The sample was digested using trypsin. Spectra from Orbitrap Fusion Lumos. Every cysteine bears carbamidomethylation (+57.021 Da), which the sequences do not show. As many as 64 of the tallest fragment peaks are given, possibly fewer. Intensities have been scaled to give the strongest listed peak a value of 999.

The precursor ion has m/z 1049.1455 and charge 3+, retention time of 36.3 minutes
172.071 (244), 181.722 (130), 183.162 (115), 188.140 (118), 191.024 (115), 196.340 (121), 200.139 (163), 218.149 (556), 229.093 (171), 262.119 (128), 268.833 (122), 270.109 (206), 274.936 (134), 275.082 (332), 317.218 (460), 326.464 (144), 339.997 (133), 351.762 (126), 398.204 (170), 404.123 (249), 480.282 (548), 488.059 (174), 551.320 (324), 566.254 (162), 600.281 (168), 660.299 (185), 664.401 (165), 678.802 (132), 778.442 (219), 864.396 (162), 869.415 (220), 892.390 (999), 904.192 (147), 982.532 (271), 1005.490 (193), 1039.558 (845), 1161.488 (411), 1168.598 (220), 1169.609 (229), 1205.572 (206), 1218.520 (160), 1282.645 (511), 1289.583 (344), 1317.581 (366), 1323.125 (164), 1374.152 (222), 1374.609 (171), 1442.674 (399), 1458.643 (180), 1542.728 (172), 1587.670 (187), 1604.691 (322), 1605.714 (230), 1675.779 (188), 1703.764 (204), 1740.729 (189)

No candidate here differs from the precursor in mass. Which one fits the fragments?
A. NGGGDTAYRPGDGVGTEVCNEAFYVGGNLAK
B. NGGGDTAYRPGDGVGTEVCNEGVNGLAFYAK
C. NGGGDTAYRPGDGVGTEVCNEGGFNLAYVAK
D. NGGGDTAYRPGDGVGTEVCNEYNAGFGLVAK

(C)

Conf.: 99%
Fragment annotation:
172.071	b2
200.139	y2-18
218.149	y2
229.093	b3
262.119	internal-FN
270.109	internal-PGD
275.082	internal-CN
317.218	y3
404.123	internal-CNE
480.282	y4
551.320	y5
664.401	y6
678.802	b15-18(2+)
778.442	y7
864.396	a9
892.390	b9
982.532	y9
1039.558	y10
1161.488	b12
1168.598	y11
1169.609	y11+i
1205.572	y23(2+)
1218.520	b13
1282.645	y12
1289.583	a14
1317.581	b14
1374.609	b15
1442.674	y13
1587.670	b17-17
1604.691	b17
1703.764	b18